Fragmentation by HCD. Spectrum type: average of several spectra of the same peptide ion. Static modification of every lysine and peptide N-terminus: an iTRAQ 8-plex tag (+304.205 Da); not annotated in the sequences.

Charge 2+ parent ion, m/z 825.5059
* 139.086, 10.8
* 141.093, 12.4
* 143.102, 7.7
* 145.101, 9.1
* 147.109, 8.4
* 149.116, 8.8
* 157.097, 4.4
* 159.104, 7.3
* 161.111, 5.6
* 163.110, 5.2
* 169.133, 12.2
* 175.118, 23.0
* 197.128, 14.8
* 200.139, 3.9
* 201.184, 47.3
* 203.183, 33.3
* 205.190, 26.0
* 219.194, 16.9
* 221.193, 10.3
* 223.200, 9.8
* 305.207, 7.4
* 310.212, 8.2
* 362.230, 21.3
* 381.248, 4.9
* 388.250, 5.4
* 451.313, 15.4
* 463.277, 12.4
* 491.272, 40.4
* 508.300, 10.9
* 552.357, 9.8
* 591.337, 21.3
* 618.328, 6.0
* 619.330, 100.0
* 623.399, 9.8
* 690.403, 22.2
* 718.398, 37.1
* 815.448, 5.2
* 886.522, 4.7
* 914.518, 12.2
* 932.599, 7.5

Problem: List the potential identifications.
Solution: GEQVPVIATK - high, 99%

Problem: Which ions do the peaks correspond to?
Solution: 169.133 = internal-VP-CO, 197.128 = internal-VP, 305.207 = whole tag, 310.212 = internal-PVI, 362.230 = b1, 381.248 = internal-PVIA, 451.313 = y1, 463.277 = a2, 491.272 = b2, 552.357 = y2, 591.337 = a3, 619.330 = b3, 623.399 = y3, 690.403 = a4, 718.398 = b4, 815.448 = b5, 886.522 = a6, 914.518 = b6, 932.599 = y6

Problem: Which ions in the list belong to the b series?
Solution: b1, b2, b3, b4, b5 and b6.

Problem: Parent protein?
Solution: Magnesium-chelatase subunit ChlI-1, chloroplastic (CHLI1, P16127), residues 168 to 177.

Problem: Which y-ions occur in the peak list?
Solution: y1, y2, y3 and y6.